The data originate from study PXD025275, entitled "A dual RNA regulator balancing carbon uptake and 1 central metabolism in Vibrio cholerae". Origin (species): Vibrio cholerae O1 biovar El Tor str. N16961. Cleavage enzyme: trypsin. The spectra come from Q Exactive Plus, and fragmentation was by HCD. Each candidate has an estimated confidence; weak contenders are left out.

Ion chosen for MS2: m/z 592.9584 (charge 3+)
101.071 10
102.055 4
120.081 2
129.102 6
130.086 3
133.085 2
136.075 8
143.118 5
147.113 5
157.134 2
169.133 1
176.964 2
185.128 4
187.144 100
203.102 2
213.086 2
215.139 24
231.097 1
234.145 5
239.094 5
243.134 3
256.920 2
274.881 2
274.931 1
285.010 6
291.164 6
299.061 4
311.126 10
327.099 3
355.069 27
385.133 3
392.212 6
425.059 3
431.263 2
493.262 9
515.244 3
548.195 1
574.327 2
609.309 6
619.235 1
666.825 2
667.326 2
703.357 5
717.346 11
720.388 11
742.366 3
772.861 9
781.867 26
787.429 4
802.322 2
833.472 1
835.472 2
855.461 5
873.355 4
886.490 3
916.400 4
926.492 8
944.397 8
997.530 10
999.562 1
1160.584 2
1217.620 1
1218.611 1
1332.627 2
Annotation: no assignments
Call: no confident match